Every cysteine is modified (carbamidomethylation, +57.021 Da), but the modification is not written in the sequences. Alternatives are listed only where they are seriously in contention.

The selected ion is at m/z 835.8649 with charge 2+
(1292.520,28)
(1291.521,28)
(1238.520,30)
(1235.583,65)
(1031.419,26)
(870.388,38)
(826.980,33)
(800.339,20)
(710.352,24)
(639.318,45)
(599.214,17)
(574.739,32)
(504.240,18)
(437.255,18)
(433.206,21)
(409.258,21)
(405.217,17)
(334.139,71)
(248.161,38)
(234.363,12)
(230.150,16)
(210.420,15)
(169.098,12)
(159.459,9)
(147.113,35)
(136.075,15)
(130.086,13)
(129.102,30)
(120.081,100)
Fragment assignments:
147.113 y1 +K
248.161 y2 +T
639.318 y5 +PYM
710.352 y6 +A
870.388 y7 +C
1238.520 y10 +ACH
800.339 y13^2 +DFV
334.139 b3 +ADF
433.206 b4 +V
504.240 b5 +A
1292.520 b11
129.102 y1-H2O
130.086 y1-NH3
230.150 y2-H2O
169.098 int. AP
120.081 immonium F
136.075 immonium Y
Likeliest peptide: ADFVACHCAPYMTK 99%
PTMs: only the fixed ones
Chemical formula: C72H107N19O21S3
Monoisotopic mass: 1669.7051 Da
Share of listed intensity explained: 65%
Bond coverage: 10 of 13
Protein: Pyruvate:ferredoxin oxidoreductase (nifJ, B0MBA7)
Protein's organism: Anaerostipes caccae

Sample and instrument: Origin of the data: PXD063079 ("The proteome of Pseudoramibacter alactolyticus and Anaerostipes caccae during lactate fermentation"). Organisms in this study: Anaerostipes caccae and Pseudoramibacter alactolyticus. Recorded for this sample: material: cells; time: mid-exponential phase. Protease: trypsin. The instrument was Q Exactive, and the fragmentation method was HCD.